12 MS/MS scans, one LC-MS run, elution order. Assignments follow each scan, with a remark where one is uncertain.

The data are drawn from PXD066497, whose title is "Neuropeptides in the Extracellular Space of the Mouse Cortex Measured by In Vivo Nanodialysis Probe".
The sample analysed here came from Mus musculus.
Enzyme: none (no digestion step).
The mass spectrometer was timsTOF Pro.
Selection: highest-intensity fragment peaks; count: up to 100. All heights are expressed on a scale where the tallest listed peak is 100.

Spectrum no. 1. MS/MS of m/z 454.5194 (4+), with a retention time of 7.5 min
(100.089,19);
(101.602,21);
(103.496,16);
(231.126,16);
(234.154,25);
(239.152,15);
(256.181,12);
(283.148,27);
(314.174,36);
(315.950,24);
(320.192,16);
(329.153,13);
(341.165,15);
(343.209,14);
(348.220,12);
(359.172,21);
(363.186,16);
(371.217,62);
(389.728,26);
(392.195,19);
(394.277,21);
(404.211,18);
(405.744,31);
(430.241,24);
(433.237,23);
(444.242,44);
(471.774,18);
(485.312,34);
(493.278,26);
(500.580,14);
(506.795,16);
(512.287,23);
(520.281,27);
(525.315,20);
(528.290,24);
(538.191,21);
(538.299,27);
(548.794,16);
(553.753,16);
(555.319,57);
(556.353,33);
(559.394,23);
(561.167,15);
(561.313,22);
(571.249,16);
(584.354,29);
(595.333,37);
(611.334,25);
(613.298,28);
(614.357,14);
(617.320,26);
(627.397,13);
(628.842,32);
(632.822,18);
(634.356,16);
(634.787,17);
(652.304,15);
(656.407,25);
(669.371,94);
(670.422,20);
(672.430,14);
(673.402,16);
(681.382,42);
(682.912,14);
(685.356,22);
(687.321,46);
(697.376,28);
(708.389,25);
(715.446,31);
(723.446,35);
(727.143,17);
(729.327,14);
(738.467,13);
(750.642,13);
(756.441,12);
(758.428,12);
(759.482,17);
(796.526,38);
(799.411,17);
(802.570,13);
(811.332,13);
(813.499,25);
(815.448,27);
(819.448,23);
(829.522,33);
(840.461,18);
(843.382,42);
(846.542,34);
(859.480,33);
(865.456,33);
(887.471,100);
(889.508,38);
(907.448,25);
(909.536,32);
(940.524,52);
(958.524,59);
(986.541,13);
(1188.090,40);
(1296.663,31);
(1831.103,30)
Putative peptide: TVRKAMEAVAAQGKVKK
How sure: strong, 90%
Modifications: none
Protein: Phosphoglycerate mutase 1 (Pgam1, Q9DBJ1)
Matched peaks: 559.394 y5 | 829.522 y8 | 485.312 b4 | 556.353 b5 | 887.471 b8 | 444.242 b8²⁺ | 986.541 b9 | 628.842 b12²⁺ | 670.422 y6-NH3 | 234.154 b4-H2O²⁺ | 799.411 b7-NH3 | 520.281 b10-H2O²⁺ | 1296.663 b13-NH3 | 859.480 a8

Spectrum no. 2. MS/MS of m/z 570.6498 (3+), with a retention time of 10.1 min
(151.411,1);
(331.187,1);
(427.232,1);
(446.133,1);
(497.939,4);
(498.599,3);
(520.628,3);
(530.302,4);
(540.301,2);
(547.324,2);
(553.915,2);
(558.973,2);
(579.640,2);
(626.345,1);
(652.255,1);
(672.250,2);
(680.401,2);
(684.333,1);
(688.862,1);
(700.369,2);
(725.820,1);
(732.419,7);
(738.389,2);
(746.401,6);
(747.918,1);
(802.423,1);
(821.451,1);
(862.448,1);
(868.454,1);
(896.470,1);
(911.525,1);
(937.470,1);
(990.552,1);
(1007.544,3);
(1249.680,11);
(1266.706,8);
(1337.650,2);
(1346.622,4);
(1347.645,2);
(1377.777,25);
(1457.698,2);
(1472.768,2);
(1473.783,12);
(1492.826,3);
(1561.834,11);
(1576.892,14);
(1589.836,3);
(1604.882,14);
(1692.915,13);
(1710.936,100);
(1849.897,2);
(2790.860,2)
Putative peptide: MRRLPPQQIEKNLS
How sure: strong, 90%
Modifications: none
Matched peaks: 1266.706 y11 | 1007.544 b8 | 1249.680 b10 | 1377.777 b11 | 746.401 b12²⁺ | 1604.882 b13 | 540.301 b4-NH3 | 862.448 b7-NH3 | 680.401 b11-H2O²⁺ | 1473.783 b12-H2O | 1576.892 a13

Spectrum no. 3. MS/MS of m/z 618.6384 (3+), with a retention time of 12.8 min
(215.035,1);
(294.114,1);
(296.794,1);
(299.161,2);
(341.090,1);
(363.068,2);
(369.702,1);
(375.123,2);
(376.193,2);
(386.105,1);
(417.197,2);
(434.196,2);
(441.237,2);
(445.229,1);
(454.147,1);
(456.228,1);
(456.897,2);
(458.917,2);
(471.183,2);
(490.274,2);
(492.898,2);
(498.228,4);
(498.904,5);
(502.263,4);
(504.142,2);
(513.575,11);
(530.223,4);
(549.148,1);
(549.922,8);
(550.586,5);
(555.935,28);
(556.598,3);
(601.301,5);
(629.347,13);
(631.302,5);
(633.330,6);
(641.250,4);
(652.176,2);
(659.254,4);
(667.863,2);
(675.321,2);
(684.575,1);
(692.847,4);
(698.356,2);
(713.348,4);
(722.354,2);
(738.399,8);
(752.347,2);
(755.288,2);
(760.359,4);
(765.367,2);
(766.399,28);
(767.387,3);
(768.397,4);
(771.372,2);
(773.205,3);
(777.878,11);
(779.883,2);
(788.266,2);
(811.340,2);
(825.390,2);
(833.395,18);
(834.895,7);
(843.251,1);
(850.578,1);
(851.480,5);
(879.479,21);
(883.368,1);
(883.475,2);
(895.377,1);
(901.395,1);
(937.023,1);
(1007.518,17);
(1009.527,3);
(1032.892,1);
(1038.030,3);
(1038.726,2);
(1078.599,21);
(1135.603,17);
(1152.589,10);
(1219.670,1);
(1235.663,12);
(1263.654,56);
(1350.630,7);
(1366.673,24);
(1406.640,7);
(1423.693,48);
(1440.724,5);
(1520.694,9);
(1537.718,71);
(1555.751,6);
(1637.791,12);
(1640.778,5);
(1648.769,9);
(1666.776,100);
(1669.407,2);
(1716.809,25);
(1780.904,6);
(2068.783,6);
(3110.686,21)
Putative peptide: MREIVHIQAGQCGNQIG
How sure: weak, 50%
Other candidates: MREIVHLQAGQCGNQIG [weak, 50%]
The I/L forms fit the peaks equally well.
Matched peaks (first sequence): 417.197 b3 | 629.347 b5 | 766.399 b6 | 879.479 b7 | 1078.599 b9 | 1135.603 b10 | 1263.654 b11 | 1366.673 b12 | 1423.693 b13 | 1537.718 b14 | 833.395 b15²⁺ | 675.321 b12-NH3²⁺ | 1406.640 b13-NH3 | 1520.694 b14-NH3 | 760.359 b14-H2O²⁺ | 1648.769 b15-NH3 | 1235.663 a11

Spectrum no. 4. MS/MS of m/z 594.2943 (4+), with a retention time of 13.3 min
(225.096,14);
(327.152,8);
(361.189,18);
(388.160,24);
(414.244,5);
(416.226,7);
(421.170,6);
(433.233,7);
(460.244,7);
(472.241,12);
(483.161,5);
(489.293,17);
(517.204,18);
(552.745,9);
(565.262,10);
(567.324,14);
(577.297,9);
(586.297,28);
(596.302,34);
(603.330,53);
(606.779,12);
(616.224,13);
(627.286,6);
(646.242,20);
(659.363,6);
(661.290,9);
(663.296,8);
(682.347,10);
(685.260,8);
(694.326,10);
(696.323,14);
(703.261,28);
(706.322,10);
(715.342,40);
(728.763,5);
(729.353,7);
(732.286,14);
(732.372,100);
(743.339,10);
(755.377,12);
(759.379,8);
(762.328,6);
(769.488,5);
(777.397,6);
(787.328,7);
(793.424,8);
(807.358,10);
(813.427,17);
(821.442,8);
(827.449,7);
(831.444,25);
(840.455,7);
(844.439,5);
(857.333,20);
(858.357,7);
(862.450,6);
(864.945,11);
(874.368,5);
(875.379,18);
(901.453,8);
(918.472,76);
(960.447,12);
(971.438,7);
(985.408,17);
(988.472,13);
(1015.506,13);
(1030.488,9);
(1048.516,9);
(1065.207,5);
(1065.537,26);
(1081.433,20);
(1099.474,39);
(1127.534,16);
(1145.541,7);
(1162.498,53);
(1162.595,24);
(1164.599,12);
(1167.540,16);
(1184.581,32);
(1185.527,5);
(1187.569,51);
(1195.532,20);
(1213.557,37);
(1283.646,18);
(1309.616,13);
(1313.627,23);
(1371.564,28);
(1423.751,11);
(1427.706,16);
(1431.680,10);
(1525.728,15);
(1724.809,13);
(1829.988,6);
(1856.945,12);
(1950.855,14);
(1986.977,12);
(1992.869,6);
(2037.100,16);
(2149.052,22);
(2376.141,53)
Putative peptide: SHYEEGPGKNLPFSVENKWR
How sure: very strong, 99%
Modifications: none
Protein: Cytochrome c oxidase subunit 7C, mitochondrial (Cox7c, P17665)
Matched peaks: 361.189 y2 | 489.293 y3 | 603.330 y4 | 732.372 y5 | 831.444 y6 | 416.226 y6²⁺ | 918.472 y7 | 1065.537 y8 | 1162.595 y9 | 864.945 y15²⁺ | 1986.977 y17 | 225.096 b2 | 388.160 b3 | 517.204 b4 | 646.242 b5 | 703.261 b6 | 857.333 b8 | 1099.474 b10 | 606.779 b11²⁺ | 1309.616 b12 | 586.297 y4-NH3 | 715.342 y5-NH3 | 813.427 y6-H2O | 901.453 y7-NH3 | 1048.516 y8-NH3 | 827.449 y14-H2O²⁺ | 685.260 b6-H2O | 1195.532 b11-NH3 | 1187.569 parent²⁺

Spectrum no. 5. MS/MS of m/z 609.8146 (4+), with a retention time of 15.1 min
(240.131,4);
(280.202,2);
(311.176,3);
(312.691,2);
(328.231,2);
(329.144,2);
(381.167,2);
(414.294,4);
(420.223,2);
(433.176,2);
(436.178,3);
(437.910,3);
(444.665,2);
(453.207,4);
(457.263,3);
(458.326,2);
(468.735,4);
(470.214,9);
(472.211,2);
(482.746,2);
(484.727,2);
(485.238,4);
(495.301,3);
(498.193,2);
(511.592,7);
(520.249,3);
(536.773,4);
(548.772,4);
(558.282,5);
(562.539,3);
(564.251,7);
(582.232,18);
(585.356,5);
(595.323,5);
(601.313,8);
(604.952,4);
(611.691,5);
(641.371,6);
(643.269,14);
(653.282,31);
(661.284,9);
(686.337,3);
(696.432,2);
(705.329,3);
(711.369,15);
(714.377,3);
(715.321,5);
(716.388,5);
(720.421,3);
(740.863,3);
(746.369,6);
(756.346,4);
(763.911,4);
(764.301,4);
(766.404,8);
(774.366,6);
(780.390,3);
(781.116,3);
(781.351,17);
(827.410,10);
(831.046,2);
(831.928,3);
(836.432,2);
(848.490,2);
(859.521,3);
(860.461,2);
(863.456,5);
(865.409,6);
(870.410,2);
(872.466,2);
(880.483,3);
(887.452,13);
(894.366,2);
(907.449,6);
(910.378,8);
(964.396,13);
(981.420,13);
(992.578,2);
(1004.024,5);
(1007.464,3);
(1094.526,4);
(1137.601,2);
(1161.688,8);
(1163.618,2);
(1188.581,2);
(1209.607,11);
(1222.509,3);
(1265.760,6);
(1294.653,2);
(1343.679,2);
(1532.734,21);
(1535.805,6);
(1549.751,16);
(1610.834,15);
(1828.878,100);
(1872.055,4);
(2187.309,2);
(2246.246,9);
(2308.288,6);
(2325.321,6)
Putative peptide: [+42.0106]-MEKTELIQKAKLAEQAERYD
How sure: very strong, 99%
Modifications: acetylation on the N-terminus
Protein: 14-3-3 protein theta (Ywhaq, P68254)
Matched peaks: 453.207 y3 | 653.282 y5 | 781.351 y6 | 910.378 y7 | 981.420 y8 | 711.369 y12²⁺ | 831.928 y14²⁺ | 661.284 b5 | 774.366 b6 | 887.452 b7 | 595.323 b15³⁺ | 436.178 y3-NH3 | 964.396 y8-NH3 | 766.404 y13-H2O²⁺ | 643.269 b5-H2O | 756.346 b6-H2O | 870.410 b7-NH3 | 746.369 a6 | 328.231 internal KAK | 329.144 internal AEQ | 457.263 internal TELI | 520.249 internal AERY

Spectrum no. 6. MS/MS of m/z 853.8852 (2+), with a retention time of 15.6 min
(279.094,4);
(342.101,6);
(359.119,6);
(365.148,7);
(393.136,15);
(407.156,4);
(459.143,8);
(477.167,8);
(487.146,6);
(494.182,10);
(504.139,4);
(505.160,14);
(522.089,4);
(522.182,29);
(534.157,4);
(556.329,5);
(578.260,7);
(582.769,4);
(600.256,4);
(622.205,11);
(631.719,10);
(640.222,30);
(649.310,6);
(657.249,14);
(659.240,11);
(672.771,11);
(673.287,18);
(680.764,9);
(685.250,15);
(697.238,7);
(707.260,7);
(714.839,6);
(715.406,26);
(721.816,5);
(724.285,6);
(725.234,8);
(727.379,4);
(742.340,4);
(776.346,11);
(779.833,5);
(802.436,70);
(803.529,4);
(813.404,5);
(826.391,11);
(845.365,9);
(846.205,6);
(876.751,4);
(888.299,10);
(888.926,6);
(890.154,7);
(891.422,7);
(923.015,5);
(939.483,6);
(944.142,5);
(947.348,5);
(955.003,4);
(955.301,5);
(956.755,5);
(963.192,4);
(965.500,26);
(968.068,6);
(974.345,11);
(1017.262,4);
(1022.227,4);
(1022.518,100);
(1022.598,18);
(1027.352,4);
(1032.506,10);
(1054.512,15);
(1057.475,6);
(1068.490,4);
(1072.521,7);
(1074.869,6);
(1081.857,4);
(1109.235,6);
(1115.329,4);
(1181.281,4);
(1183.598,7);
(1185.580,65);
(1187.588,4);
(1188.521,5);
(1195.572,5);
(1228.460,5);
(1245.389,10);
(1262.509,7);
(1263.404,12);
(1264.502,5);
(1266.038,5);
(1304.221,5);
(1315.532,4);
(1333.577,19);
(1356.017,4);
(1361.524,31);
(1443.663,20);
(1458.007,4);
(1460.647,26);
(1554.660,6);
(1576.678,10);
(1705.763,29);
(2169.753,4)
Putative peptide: YDNEYGYSNRVVDL
How sure: very strong, 99%
Modifications: none
Matched peaks: 715.406 y6 | 802.436 y7 | 965.500 y8 | 1022.518 y9 | 1185.580 y10 | 714.839 y12²⁺ | 279.094 b2 | 393.136 b3 | 522.182 b4 | 685.250 b5 | 1262.509 b10 | 1460.647 b12 | 649.310 y11-NH3²⁺ | 505.160 b4-NH3 | 725.234 b6-NH3 | 888.299 b7-NH3 | 974.345 b8-H2O | 672.771 b11-NH3²⁺ | 721.816 b12-H2O²⁺ | 779.833 b13-NH3²⁺ | 365.148 a3 | 494.182 a4 | 657.249 a5 | 845.365 parent-NH3²⁺ | 359.119 internal DNE | 407.156 internal NEY

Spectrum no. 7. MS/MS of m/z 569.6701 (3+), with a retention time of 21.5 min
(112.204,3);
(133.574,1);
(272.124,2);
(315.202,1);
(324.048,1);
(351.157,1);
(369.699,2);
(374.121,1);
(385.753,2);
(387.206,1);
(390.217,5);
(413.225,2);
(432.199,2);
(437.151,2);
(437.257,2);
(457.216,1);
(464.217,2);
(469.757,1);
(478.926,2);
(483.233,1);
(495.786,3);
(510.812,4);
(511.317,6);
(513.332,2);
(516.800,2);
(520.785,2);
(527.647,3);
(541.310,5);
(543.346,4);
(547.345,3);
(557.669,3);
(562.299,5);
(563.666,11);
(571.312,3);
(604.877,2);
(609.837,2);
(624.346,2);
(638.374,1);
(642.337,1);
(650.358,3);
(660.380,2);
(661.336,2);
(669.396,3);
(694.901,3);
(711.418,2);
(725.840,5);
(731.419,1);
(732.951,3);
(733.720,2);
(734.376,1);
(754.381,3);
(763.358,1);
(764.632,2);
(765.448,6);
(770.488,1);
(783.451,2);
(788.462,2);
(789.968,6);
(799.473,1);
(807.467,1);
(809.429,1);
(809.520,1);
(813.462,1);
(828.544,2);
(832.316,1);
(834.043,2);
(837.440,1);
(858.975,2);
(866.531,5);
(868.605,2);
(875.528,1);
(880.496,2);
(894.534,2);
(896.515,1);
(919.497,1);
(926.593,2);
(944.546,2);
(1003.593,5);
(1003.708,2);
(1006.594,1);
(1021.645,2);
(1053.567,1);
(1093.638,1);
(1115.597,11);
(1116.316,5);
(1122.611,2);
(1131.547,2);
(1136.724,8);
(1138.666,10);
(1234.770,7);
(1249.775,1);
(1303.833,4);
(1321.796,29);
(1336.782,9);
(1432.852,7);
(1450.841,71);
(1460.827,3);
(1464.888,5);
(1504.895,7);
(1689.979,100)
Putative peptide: QKESTLHLVLRLRGG
How sure: strong, 90%
Modifications: none
Matched peaks: 770.488 y7 | 385.753 y7²⁺ | 510.812 y9²⁺ | 1234.770 y11 | 1321.796 y12 | 1450.841 y13 | 789.968 y14²⁺ | 541.310 y5-NH3 | 1003.593 y9-NH3 | 1432.852 y13-H2O | 919.497 b8-H2O | 807.467 b14-H2O²⁺ | 563.666 parent-H2O³⁺

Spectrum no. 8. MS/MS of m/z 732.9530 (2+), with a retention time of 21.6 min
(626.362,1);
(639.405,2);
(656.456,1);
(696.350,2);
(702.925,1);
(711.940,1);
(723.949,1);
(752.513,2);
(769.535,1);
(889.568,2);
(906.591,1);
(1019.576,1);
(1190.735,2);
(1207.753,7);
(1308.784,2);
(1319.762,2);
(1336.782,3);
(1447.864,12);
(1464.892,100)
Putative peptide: KESTLHLVLRLR
How sure: strong, 90%
Modifications: none
Matched peaks: 656.456 y5 | 769.535 y6 | 906.591 y7 | 1207.753 y10 | 752.513 y6-NH3 | 889.568 y7-NH3 | 1190.735 y10-NH3 | 1319.762 y11-NH3 | 723.949 parent-H2O²⁺ | 1464.892 parent

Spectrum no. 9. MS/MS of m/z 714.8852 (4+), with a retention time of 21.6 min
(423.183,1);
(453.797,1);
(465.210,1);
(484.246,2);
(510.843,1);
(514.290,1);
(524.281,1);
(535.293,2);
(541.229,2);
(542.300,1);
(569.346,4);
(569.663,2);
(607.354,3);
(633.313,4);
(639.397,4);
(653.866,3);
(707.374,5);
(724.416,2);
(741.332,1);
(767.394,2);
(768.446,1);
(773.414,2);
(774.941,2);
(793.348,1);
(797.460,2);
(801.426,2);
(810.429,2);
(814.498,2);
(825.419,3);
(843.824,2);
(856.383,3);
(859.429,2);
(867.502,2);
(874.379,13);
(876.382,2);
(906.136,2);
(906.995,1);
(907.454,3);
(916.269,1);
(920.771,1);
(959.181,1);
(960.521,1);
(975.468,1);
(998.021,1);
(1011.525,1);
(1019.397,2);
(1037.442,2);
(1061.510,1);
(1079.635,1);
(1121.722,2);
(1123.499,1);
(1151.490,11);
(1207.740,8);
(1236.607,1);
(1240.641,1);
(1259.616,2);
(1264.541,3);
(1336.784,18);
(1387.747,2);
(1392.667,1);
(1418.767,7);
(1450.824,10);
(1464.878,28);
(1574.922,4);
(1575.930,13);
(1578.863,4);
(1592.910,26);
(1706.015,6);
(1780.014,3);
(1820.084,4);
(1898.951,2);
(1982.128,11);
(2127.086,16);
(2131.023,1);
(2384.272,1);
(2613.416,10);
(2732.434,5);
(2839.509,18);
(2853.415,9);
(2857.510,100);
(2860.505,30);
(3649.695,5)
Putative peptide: EDGRTLSDYNIQKESTLHLVLRLR
How sure: strong, 90%
Modifications: none
Matched peaks: 453.797 y7²⁺ | 1207.740 y10 | 1336.784 y11 | 1464.878 y12 | 1592.910 y13 | 1706.015 y14 | 569.346 y14³⁺ | 1820.084 y15 | 607.354 y15³⁺ | 653.866 y22⁴⁺ | 874.379 b8 | 1037.442 b9 | 1151.490 b10 | 1264.541 b11 | 767.394 b20³⁺ | 1574.922 y13-H2O | 1575.930 y13-NH3 | 541.229 b5-H2O | 741.332 b7-H2O | 856.383 b8-H2O

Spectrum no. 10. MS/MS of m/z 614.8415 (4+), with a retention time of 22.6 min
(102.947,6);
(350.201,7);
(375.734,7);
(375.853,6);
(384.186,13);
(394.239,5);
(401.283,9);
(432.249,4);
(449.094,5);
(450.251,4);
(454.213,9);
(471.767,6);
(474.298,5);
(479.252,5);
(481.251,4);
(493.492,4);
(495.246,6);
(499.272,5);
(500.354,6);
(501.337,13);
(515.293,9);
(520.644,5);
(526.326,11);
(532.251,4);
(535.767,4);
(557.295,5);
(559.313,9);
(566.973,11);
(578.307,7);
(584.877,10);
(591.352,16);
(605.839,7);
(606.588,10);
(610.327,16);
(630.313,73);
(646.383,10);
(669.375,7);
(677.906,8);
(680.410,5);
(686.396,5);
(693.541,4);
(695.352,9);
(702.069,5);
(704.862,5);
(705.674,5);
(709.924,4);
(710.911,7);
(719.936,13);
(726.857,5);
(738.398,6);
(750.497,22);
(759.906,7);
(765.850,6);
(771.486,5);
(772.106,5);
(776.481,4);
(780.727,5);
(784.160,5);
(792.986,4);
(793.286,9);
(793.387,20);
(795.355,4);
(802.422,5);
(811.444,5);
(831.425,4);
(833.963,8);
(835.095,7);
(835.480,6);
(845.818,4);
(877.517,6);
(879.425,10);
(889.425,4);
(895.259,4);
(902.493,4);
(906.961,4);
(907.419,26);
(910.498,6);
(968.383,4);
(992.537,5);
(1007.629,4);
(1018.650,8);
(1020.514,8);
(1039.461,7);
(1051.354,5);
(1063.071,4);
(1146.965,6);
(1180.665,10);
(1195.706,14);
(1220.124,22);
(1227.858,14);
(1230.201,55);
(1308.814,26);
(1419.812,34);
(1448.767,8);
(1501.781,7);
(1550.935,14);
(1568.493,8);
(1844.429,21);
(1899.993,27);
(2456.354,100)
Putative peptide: GRTLSDYNIQKESTLHLVLRL
How sure: very strong, 99%
Modifications: none
Matched peaks: 401.283 y3 | 500.354 y4 | 750.497 y6 | 526.326 y9²⁺ | 394.239 y10³⁺ | 1308.814 y11 | 515.293 b5 | 630.313 b6 | 793.387 b7 | 907.419 b8 | 454.213 b8²⁺ | 1020.514 b9 | 474.298 y8-NH3²⁺ | 646.383 y11-NH3²⁺ | 1419.812 y12-NH3 | 709.924 y12-H2O²⁺ | 1063.071 y18-NH3²⁺ | 889.425 b8-H2O | 879.425 a8 | 2456.354 parent

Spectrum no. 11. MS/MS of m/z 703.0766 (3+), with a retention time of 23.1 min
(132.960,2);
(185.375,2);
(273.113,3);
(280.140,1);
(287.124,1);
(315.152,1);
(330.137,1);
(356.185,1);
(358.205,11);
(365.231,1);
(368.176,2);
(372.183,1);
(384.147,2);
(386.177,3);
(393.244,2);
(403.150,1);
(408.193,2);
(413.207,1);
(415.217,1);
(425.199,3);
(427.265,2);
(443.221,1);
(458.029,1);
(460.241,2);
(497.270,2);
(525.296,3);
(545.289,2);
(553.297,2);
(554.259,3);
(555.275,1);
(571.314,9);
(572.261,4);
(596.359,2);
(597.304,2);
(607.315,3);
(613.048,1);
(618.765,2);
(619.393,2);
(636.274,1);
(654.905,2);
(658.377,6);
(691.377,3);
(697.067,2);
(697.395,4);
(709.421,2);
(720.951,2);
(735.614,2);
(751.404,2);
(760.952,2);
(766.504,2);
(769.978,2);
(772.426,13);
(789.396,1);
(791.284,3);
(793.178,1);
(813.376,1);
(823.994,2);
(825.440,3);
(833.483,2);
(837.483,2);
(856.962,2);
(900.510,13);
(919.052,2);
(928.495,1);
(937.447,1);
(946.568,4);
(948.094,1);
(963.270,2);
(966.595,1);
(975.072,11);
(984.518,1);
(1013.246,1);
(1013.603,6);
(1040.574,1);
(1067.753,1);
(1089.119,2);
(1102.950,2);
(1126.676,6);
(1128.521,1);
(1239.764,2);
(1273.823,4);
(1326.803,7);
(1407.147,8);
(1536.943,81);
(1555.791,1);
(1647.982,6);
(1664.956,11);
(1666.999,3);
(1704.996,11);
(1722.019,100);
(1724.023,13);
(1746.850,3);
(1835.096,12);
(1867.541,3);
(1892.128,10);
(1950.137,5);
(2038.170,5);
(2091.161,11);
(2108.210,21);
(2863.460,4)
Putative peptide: ASGGIGQPLSLLLKNSPLVSR
How sure: very strong, 99%
Modifications: none
Protein: Malate dehydrogenase, mitochondrial (Mdh2, P08249)
Matched peaks: 658.377 y6 | 772.426 y7 | 900.510 y8 | 1013.603 y9 | 1126.676 y10 | 1239.764 y11 | 1326.803 y12 | 1536.943 y14 | 1722.019 y16 | 1835.096 y17 | 1892.128 y18 | 946.568 y18²⁺ | 975.072 y19²⁺ | 273.113 b4 | 443.221 b6 | 654.905 y12-H2O²⁺ | 1647.982 y15-NH3 | 823.994 y15-H2O²⁺ | 1704.996 y16-NH3 | 554.259 b7-NH3 | 697.067 parent-H2O³⁺ | 697.395 parent-NH3³⁺

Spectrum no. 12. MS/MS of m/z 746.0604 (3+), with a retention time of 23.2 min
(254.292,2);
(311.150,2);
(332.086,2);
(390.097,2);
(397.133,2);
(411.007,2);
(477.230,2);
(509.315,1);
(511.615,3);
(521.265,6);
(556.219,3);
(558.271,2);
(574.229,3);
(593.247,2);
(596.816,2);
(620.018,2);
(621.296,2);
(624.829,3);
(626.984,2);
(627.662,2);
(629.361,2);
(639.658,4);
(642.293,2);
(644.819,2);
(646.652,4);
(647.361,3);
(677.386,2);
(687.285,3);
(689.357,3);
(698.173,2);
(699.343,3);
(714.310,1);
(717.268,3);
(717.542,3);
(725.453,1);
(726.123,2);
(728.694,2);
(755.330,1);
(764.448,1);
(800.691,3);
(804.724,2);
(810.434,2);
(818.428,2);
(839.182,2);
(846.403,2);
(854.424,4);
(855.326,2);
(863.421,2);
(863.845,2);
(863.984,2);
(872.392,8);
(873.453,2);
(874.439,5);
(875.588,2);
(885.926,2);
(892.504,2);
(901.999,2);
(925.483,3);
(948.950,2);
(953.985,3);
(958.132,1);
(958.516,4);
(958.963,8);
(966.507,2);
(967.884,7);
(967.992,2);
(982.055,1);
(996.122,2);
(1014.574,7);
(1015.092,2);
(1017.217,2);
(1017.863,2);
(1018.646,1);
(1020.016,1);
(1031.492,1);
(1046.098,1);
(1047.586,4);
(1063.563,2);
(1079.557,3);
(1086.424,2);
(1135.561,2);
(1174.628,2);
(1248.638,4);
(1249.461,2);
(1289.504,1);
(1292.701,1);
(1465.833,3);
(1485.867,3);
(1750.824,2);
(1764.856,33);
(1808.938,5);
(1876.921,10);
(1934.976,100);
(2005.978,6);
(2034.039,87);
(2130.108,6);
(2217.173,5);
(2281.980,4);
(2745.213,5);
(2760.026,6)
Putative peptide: ESDELIGQKVSHALAEGLGVIA
How sure: weak, 45%
Matched peaks: 574.229 b5 | 872.392 b8 | 854.424 b16²⁺ | 1764.856 b17 | 1934.976 b19 | 967.992 b19²⁺ | 2034.039 b20 | 556.219 b5-H2O | 958.963 b19-H2O²⁺ | 2130.108 b21-NH3